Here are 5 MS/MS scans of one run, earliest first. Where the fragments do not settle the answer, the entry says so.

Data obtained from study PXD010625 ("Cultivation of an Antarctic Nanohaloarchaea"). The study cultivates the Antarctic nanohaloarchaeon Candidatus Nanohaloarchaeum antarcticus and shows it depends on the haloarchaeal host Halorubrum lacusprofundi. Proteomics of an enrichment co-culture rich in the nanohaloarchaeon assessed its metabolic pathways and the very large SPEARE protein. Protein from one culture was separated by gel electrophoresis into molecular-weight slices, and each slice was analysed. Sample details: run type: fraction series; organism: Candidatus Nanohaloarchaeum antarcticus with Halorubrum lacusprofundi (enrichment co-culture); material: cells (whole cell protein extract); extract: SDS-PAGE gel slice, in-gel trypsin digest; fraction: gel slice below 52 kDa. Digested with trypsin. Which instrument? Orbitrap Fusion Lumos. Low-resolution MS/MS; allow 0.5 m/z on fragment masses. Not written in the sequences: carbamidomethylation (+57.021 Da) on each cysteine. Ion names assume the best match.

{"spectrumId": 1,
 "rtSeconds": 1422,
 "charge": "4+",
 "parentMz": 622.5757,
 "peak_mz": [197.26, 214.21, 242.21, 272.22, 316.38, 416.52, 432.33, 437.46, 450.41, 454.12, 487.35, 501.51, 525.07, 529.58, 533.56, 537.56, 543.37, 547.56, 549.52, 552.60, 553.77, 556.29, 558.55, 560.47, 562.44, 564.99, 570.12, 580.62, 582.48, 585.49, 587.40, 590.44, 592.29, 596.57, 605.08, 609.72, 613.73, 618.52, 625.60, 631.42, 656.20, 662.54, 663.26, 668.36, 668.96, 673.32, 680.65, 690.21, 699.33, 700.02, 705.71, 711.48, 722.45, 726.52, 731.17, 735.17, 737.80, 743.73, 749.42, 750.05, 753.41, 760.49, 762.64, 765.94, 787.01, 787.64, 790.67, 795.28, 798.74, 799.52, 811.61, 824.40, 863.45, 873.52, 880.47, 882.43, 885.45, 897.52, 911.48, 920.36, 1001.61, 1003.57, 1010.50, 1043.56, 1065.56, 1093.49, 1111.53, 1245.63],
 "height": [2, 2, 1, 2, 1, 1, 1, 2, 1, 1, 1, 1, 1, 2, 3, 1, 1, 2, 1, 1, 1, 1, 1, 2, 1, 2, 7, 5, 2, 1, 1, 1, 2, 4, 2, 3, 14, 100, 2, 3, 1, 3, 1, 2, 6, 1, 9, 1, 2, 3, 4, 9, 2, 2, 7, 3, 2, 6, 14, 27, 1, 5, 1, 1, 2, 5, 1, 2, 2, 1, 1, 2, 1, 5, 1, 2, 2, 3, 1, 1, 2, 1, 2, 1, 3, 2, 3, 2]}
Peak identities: 214.21 a2, 547.56 y5, 618.52 y6, 711.48 y14²⁺ or b13-H2O²⁺, 749.42 y22³⁺, 882.43 b8
Best hit: IQLQDAGRLAVHHQGSASAPSTSR [medium, 80%]; alternatively something else [very low, 20%]

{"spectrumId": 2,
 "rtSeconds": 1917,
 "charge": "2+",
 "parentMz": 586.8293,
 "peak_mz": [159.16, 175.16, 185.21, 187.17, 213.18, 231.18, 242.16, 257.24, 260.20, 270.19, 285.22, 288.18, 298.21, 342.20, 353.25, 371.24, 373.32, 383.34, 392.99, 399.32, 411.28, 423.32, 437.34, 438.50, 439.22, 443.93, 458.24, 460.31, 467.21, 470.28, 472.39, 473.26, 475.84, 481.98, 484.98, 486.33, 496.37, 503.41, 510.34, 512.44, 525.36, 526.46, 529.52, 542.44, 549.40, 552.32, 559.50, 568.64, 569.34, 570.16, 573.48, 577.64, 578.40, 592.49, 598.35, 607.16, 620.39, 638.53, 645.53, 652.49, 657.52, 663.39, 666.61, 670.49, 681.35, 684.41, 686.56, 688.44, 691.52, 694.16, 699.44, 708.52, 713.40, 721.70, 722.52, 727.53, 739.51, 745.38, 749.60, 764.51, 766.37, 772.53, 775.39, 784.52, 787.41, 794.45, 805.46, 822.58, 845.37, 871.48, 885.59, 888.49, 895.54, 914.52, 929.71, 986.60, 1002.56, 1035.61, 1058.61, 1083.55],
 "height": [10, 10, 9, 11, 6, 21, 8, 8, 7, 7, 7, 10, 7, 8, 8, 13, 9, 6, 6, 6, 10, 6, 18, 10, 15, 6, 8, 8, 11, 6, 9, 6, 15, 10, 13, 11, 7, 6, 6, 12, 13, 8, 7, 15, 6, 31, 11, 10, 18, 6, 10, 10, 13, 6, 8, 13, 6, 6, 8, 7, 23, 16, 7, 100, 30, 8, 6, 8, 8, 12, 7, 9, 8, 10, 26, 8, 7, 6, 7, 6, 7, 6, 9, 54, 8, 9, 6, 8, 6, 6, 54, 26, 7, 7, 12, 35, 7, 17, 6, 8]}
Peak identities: 159.16 a2, 187.17 b2, 242.16 y2-H2O, 270.19 b3-H2O, 288.18 b3, 371.24 b4-H2O, 373.32 y3, 486.33 y4, 503.41 b5, 573.48 y5, 652.49 y6-H2O, 670.49 y6, 784.52 y7, 885.59 y8, 895.54 b9-H2O, 986.60 y9
Best hit: DATTNPSLLLK [high, 99%]
Modified residues: none | Share of listed intensity explained: 29% | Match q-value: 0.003

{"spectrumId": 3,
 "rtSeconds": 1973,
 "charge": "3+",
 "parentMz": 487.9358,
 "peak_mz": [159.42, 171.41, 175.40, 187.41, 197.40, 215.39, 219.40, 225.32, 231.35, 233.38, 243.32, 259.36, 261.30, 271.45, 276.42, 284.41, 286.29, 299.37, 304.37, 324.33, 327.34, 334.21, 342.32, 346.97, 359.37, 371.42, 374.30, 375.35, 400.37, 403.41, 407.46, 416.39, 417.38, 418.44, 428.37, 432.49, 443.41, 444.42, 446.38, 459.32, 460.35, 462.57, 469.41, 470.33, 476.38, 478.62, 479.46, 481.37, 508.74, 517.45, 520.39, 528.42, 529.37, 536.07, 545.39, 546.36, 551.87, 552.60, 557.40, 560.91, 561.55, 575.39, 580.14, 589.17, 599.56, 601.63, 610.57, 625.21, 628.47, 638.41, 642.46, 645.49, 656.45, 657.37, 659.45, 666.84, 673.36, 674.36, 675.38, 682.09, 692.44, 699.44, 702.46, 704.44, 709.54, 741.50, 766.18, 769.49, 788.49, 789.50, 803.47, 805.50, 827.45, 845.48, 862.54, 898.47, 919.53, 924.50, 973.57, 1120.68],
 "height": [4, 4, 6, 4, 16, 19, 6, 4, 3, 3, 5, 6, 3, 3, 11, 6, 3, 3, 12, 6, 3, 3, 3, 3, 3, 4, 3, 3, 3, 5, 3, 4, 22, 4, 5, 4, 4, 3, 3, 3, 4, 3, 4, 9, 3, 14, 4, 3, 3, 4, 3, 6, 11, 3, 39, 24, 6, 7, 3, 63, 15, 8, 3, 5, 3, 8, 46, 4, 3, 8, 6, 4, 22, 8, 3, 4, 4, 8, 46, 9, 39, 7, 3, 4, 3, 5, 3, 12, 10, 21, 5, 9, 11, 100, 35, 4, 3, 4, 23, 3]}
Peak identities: 304.37 y2, 342.32 b3, 417.38 y3, 418.44 y3+i, 529.37 y4-NH3, 546.36 y4, 560.91 y9²⁺, 610.57 y10²⁺, 656.45 b6-H2O, 674.36 b6, 675.38 y5, 769.49 b7-H2O, 788.49 y6, 827.45 y7-H2O, 845.48 y7, 973.57 y8, 1120.68 y9
Best hit: EIVFKGIEEIER [high, 99%]
Modified residues: none | Share of listed intensity explained: 44% | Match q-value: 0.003

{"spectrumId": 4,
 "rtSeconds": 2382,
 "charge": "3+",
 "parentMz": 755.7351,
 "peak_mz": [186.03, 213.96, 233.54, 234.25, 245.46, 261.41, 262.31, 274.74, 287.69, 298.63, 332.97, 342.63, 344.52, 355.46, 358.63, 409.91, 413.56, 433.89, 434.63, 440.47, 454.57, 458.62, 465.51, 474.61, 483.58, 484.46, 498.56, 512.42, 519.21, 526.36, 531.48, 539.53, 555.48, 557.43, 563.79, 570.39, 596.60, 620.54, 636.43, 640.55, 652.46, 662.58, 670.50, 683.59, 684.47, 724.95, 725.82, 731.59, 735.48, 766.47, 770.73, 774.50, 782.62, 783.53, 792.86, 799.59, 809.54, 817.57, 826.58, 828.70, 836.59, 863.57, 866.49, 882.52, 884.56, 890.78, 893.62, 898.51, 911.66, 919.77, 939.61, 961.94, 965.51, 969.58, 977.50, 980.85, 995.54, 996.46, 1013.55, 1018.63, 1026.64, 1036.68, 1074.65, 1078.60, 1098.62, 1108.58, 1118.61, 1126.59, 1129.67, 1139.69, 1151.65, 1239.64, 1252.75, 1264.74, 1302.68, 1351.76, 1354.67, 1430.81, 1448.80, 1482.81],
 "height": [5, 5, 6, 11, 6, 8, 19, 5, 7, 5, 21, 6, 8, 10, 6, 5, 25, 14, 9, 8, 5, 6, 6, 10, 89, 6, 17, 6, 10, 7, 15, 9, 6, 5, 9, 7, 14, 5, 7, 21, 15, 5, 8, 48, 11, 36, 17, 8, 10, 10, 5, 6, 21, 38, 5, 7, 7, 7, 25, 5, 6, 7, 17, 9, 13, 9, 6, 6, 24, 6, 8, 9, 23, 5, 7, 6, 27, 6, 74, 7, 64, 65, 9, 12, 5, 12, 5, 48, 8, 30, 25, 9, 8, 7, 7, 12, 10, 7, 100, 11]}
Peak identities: 261.41 b2, 454.57 y4, 519.21 y9²⁺, 640.55 y6, 724.95 y13²⁺, 774.50 y14²⁺, 799.59 b8-H2O, 809.54 y7-NH3, 817.57 b8, 826.58 y7, 882.52 y16²⁺, 939.61 y8, 1018.63 y9-H2O, 1036.68 y9, 1151.65 y10, 1264.74 y11, 1351.76 y12, 1448.80 y13
Best hit: FLAIGDTVPSIDPLWGEGIHK [high, 99%]
Modified residues: none | Share of listed intensity explained: 25% | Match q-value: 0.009

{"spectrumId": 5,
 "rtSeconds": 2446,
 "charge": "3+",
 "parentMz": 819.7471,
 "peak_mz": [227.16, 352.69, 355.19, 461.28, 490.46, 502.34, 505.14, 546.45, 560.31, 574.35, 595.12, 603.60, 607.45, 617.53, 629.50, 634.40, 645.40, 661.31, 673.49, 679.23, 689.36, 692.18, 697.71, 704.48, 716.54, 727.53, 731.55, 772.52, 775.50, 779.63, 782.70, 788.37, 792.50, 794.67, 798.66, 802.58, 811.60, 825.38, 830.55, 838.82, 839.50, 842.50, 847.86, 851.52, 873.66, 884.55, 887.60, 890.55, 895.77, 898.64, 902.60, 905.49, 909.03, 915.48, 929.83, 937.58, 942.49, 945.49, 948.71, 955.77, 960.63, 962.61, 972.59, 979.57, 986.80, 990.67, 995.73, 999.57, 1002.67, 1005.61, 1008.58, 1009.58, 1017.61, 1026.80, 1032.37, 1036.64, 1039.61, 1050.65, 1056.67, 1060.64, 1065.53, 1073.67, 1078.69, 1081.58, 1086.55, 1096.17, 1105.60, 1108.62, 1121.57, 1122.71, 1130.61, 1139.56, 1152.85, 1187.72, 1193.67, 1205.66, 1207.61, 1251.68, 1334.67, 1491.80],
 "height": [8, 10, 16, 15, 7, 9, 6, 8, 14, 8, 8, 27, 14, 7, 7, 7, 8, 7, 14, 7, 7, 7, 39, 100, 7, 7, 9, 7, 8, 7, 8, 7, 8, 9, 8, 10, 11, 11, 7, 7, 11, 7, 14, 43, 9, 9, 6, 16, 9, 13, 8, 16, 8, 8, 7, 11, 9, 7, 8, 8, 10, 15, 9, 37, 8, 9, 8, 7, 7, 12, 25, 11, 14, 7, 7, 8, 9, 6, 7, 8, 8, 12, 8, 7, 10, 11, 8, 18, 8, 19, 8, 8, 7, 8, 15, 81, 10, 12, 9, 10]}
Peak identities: 461.28 b4, 490.46 y8²⁺, 574.35 b5, 603.60 y10²⁺, 607.45 y5, 645.40 a6, 673.49 b6, 704.48 y6, 851.52 y7, 942.49 y16²⁺ or b9-H2O, 945.49 b17-H2O²⁺, 960.63 b9, 979.57 y8, 1060.64 b19²⁺, 1105.60 b10-H2O, 1108.62 y9, 1205.66 y10, 1334.67 y11
Best hit: IAFELVGTEYEPEQFPGLVYR [high, 99%]
Modified residues: none | Share of listed intensity explained: 35% | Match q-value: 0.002